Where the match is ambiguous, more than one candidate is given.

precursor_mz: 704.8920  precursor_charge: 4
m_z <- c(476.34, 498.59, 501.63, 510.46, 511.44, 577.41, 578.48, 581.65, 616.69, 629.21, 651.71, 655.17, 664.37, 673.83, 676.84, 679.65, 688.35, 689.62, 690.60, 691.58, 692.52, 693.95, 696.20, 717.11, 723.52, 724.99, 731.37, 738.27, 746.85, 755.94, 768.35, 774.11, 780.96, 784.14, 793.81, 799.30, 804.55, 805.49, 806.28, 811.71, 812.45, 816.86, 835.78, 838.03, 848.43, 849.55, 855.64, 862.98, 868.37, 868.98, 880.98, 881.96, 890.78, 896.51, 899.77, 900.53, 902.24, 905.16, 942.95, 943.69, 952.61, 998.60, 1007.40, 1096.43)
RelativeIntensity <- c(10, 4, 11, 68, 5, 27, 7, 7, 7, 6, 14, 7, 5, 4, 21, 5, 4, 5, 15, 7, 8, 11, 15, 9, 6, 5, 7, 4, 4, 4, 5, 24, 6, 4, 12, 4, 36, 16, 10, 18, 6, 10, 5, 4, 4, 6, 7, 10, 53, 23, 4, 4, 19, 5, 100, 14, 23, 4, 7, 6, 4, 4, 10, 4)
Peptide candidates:
1) ITGILKENTSQAKSNPDSKNLTSLTR (prob. 99%)
Elemental formula: C118H206N36O43
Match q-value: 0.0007
From protein: PB1 domain-containing protein (MHP7448_0662, Q4A765)
Residues: 836-861
Species: Mesomycoplasma hyopneumoniae
Precursor neutral mass: 2815.539 Da
Order not shown by the fragments: G3-I4, K6-Q11, A12-K13, S14-N15, P16-D17, S18-K19, S23-R26
Peak labels: 476.34 [y4], 577.41 [y5], 690.60 [y6], 804.55 [y7], 510.46 [y9²⁺], 717.11 [y13²⁺], 816.86 [y15²⁺], 774.11 [y21³⁺], 811.71 [y22³⁺], 868.37 [y24³⁺], 902.24 [y25³⁺], 793.81 [b15²⁺], 899.77 [b17²⁺], 1007.40 [b19²⁺], 952.61 [b9-H2O], 890.78 [b17-H2O²⁺], 578.48 [y5 iso1], 691.58 [y6 iso1], 805.49 [y7 iso1]

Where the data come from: The study covers Mesomycoplasma hyopneumoniae J and Mesomycoplasma hyopneumoniae 7448. Recorded for this sample: strain: 7448; treatment: control (no stress). Digestion of the proteins employed trypsin. MS/MS on LTQ Orbitrap Elite, fragmentation by CID. Fragments were measured at unit resolution, so match them within 0.5 m/z.